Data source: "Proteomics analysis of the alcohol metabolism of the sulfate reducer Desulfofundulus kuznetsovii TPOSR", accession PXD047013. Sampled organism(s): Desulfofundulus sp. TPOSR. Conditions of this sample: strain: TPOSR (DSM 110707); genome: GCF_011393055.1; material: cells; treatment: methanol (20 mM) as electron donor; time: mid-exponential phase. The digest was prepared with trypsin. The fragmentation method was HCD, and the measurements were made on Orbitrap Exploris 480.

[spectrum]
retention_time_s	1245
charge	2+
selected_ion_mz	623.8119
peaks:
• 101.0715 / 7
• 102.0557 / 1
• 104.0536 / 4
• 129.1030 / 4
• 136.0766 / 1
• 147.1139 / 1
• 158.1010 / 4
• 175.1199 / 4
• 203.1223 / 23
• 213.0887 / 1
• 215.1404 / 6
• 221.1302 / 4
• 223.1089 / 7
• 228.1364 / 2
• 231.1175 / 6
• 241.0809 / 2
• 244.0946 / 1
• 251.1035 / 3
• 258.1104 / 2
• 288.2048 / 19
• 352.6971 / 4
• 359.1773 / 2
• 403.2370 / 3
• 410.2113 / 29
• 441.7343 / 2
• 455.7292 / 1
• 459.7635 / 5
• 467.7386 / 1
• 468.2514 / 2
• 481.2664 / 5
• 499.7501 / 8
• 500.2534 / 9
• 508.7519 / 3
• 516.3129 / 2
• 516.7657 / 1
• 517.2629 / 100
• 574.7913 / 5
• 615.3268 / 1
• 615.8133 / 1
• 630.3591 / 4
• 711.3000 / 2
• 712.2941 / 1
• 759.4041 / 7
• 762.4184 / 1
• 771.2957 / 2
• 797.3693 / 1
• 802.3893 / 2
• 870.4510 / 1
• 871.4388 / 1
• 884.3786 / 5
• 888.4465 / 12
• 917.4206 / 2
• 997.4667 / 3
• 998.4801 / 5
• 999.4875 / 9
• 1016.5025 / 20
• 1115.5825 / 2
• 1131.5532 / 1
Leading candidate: MVQEENLDIR
How sure: firm
Modifications: none | Formula: C51H87N15O19S | Mass error: +5.5 ppm | Share of listed intensity explained: 39% | Observed mass: 1245.609 Da | Stretches of unproven order: none
Fragment annotation:
Q immonium 101.07
E immonium 102.06
M immonium 104.05
y1 175.12
a2 203.12
b2 231.12
y2 288.20
b3 359.18
y3 403.24
y8-H2O(2+) 499.75
y8-H2O(2+) iso1 500.25
y8(2+) 508.75
y4 516.31
y5 630.36
y6 759.40
y7 888.45
y8-NH3 999.49
y8 1016.50
y9 1115.58